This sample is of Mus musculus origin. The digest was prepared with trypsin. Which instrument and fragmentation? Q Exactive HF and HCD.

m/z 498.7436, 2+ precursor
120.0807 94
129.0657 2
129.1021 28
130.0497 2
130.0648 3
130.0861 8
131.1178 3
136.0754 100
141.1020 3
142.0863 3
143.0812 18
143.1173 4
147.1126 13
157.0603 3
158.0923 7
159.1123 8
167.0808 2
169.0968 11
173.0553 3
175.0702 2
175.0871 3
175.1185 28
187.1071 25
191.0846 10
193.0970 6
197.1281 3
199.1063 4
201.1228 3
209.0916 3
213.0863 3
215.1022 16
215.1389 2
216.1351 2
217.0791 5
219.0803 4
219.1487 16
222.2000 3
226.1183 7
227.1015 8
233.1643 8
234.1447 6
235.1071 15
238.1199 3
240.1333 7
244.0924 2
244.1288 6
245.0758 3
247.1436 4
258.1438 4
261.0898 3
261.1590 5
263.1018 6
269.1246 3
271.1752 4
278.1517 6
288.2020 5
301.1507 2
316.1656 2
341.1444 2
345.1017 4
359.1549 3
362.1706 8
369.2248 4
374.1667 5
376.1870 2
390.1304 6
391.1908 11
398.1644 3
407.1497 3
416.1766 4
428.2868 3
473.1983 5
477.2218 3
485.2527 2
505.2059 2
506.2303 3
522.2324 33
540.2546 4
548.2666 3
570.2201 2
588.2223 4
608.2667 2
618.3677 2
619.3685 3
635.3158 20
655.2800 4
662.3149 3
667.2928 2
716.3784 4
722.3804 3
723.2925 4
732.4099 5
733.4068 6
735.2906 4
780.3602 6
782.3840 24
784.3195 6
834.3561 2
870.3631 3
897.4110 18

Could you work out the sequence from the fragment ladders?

The precursor appears at m/z 498.7436 with charge 2+; its neutral mass is 995.473 Da.

y ladder, starting at 19.018 for water plus a proton, read from the C-terminus:
y1 175.1185: +156.1007 = R
y3 391.1908: +216.0723 = tentatively D + T, or E + S, order unknown
y4 522.2324: +131.0416 = M
y5 635.3158: +113.0834 = L/I
y6 782.3840: +147.0682 = F
y7 897.4110: +115.0270 = D
Delta mass, final y ion to intact peptide (MH+): 99.07 = V

b series, read from the N-terminus, starting from a proton (1.007):
b2 215.1022: +214.0949 = tentatively D + V, order unknown
b3 362.1706: +147.0684 = F

That gives VDFLM<gap 216.0723>R; these steps do not settle the rest. Leu and Ile weigh the same, so both are written L.

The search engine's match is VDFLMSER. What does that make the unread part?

SE weighs 216.075, for the gap of 216.0723.
The whole peptide comes to 995.475 Da, against 995.473 measured.

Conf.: high, 99%
Peaks accounted for: 120.0807 imm(F), 158.0923 y1-NH3+, 175.1185 y1+, 187.1071 a2+, 215.1022 b2+, 362.1706 b3+, 374.1667 y3-NH3+, 376.1870 int DFL, 391.1908 y3+, 505.2059 y4-NH3+, 522.2324 y4+, 635.3158 y5+, 782.3840 y6+, 897.4110 y7+